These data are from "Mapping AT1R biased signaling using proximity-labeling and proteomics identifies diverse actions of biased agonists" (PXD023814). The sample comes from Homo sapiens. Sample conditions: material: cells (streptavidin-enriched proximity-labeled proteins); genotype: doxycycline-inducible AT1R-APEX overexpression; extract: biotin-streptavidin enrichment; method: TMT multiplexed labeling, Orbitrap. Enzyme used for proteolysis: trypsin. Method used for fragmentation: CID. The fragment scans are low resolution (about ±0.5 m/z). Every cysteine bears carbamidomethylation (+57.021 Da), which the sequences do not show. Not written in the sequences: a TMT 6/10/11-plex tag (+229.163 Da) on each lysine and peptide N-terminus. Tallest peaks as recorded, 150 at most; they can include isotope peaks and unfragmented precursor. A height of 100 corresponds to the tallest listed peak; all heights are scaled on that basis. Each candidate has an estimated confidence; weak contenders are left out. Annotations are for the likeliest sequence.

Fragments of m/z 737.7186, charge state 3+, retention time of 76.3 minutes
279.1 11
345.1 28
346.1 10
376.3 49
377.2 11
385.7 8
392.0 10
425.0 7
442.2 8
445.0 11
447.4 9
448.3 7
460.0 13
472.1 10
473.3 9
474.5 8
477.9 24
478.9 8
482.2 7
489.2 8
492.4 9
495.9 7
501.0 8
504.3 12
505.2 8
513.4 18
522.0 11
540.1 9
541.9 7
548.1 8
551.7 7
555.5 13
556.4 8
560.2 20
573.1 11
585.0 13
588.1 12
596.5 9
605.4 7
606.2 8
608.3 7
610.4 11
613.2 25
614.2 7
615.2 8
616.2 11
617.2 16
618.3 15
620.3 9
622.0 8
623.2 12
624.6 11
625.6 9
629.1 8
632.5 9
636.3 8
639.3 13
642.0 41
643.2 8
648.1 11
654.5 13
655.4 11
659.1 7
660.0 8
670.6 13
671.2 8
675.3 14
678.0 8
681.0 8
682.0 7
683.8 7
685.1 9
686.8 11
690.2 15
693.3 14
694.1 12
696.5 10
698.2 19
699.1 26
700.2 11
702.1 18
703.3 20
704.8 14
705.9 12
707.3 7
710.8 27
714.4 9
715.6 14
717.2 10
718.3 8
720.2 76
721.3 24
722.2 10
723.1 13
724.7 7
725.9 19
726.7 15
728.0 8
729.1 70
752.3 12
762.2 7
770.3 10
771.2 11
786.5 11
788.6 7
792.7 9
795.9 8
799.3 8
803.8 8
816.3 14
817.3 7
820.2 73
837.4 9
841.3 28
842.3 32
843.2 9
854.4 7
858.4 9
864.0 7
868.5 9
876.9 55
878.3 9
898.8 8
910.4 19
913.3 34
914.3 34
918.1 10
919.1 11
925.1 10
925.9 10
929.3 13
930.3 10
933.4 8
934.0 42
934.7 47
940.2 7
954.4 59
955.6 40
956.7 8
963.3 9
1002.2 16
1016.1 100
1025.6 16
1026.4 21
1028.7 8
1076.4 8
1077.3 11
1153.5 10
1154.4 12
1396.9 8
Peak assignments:
345.1 → y2
460.0 → y3
573.1 → y4
702.1 → y5
816.3 → y6
929.3 → y7
770.3 → b5
841.3 → b6
954.4 → b7
1025.6 → b8
513.4 → b8 2+
1153.5 → b9
642.0 → b10 2+
698.2 → b11 2+
820.2 → b13 2+
876.9 → b14 2+
934.0 → b15 2+
799.3 → y6-NH3
752.3 → b5-H2O
817.3 → y6 isotope
930.3 → y7 isotope
955.6 → b7 isotope
Call: VEQIAAIAQELNELDYY [good]
PTMs: only the fixed ones; Chemical formula: C97[13C]4H156N21[15N]O33; Monoisotopic mass: 2210.1310 Da; Precursor mass error: +1.4 ppm; Share of listed intensity explained: 24%; Cleavages seen: 11 of 16; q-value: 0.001; Residues the ladder does not order: V1-A5